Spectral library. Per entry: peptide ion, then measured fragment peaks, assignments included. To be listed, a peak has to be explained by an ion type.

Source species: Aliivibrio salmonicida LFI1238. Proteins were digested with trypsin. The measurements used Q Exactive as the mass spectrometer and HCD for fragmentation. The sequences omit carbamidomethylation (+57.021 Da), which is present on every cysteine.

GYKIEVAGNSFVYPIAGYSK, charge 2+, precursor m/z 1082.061
```text
183.149 -> I=152 = PI-CO internal
193.097 -> I=124 = a2
211.144 -> I=81 = PI internal
216.134 -> I=75 = y2-H2O
221.092 -> I=69 = b2
234.145 -> I=232 = y2
243.134 -> I=104 = IE internal
282.181 -> I=84 = PIA internal
292.165 -> I=58 = YK internal
331.176 -> I=100 = b3-H2O
339.202 -> I=85 = PIAG internal
342.202 -> I=64 = IEV internal
349.187 -> I=129 = b3
397.208 -> I=105 = y3
444.260 -> I=264 = b4-H2O
454.229 -> I=343 = y4
462.271 -> I=393 = b4
470.297 -> I=61 = KIEV internal
502.264 -> I=147 = PIAGY internal
525.267 -> I=439 = y5
591.314 -> I=225 = b5
690.382 -> I=174 = b6
717.394 -> I=57 = y7-H2O
735.403 -> I=999 = y7
761.419 -> I=109 = b7
898.466 -> I=438 = y8
997.536 -> I=95 = y9
1144.604 -> I=78 = y10
1231.636 -> I=86 = y11
1402.701 -> I=198 = y13
1473.737 -> I=206 = y14
1474.741 -> I=216 = y14 13C
1572.807 -> I=87 = y15
1701.849 -> I=101 = y16
```
Reliability: 99%

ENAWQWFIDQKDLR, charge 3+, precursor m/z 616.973
```text
159.092 -> I=729 = W immonium
175.119 -> I=347 = y1
201.123 -> I=113 = ID-CO internal
226.082 -> I=302 = b2-H2O
229.118 -> I=125 = ID internal
244.093 -> I=161 = b2
258.123 -> I=118 = AW internal
288.203 -> I=999 = y2
297.119 -> I=107 = b3-H2O
315.145 -> I=184 = WQ internal
483.198 -> I=108 = b4-H2O
659.383 -> I=217 = y5
666.344 -> I=153 = y10-NH3²⁺
774.409 -> I=320 = y6
887.494 -> I=241 = y7
1034.562 -> I=245 = y8
1220.643 -> I=132 = y9
```
Reliability: 99%

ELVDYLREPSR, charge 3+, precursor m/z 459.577
```text
102.055 -> I=111 = a1
112.087 -> I=74 = R-NH3 immonium
136.076 -> I=239 = Y immonium
158.092 -> I=45 = y1-NH3
175.119 -> I=326 = y1
187.108 -> I=67 = VD-CO internal
215.102 -> I=97 = VD internal
215.139 -> I=354 = a2
225.123 -> I=69 = b2-H2O
243.134 -> I=55 = b2
251.102 -> I=135 = DY-CO internal
279.097 -> I=49 = DY internal
322.677 -> I=76 = y5²⁺
359.204 -> I=208 = y3
379.219 -> I=150 = y6²⁺
488.246 -> I=52 = y4
509.259 -> I=49 = y8-H2O²⁺
509.753 -> I=61 = y8-NH3²⁺
518.264 -> I=999 = y8²⁺
567.798 -> I=496 = y9²⁺
627.320 -> I=81 = y5-NH3
740.406 -> I=68 = y6-NH3
```
Reliability: 99%

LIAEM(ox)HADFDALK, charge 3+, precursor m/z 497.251
```text
104.053 -> I=78 = M immonium
110.072 -> I=366 = H immonium
120.081 -> I=999 = F immonium
129.102 -> I=517 = y1-H2O
130.086 -> I=298 = y1-NH3
147.113 -> I=389 = y1
173.092 -> I=99 = AE-CO internal
199.181 -> I=684 = a2
201.087 -> I=114 = AE internal
227.175 -> I=102 = b2
260.197 -> I=67 = y2
331.234 -> I=92 = y3
458.730 -> I=107 = y8²⁺
500.250 -> I=63 = y9-CH4SO²⁺
532.247 -> I=62 = y9²⁺
600.288 -> I=138 = y11-CH4SO²⁺
632.288 -> I=100 = y11²⁺
779.392 -> I=111 = y7
916.453 -> I=62 = y8
```
Reliability: 99%

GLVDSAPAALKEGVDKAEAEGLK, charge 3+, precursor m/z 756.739
```text
169.097 -> I=215 = AP internal
171.113 -> I=603 = b2
215.102 -> I=196 = VD internal
240.134 -> I=403 = APA internal
270.181 -> I=130 = b3
284.124 -> I=133 = VDS-H2O internal
302.134 -> I=121 = VDS internal
317.218 -> I=230 = y3
353.217 -> I=148 = PAAL internal
517.297 -> I=131 = y5
845.474 -> I=141 = y8
863.472 -> I=999 = y17²⁺
898.990 -> I=165 = y18²⁺
942.508 -> I=281 = y19²⁺
1000.020 -> I=526 = y20²⁺
1049.555 -> I=238 = y21²⁺
1116.589 -> I=264 = y11
1245.632 -> I=269 = y12
1373.725 -> I=206 = y13
```
Reliability: 99%